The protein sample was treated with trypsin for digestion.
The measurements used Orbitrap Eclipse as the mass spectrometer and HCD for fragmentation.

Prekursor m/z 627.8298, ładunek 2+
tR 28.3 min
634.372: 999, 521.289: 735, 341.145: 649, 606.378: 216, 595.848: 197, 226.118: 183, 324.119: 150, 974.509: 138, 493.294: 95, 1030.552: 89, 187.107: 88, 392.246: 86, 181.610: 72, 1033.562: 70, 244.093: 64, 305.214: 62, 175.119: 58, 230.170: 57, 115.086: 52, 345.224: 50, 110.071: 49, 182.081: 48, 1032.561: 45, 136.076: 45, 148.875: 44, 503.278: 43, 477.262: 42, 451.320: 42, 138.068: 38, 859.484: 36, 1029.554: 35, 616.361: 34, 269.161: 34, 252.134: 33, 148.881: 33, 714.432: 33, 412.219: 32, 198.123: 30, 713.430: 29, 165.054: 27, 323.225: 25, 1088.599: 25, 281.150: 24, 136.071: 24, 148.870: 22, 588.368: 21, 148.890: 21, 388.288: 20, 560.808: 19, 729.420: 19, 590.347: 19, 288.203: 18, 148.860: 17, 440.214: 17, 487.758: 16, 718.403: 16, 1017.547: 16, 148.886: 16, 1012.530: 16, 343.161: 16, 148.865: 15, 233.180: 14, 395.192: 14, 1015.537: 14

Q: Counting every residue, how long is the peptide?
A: It contains 8 residues.

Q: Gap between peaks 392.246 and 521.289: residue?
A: The gap is 129.043, which matches glutamate (E), residue mass 129.043.

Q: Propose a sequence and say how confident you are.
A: [+304.2071]-SELPQDVY, confident

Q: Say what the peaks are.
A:
* 182.081 = y1
* 281.150 = y2
* 392.246 = b1
* 521.289 = b2
* 634.372 = b3
* 859.484 = b5
* 974.509 = b6
* 503.278 = b2-H2O
* 616.361 = b3-H2O
* 493.294 = a2
* 606.378 = a3
* 198.123 = int PQ-CO
* 226.118 = int PQ
* 244.093 = int QD
* 341.145 = int PQD
* 343.161 = int QDV
* 440.214 = int PQDV
* 136.076 = imm Y
* 305.214 = intact tag

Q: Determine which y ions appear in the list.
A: y1 and y2.

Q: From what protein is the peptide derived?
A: Serine/threonine-protein phosphatase 2A 56 kDa regulatory subunit delta isoform (PPP2R5D, Q14738), residues 573 to 580.

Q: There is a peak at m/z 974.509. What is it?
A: The ion b6 gives the peak at m/z 974.509; it corresponds to the first 6 residues (SELPQD), charge 1+.

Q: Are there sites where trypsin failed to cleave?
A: None present.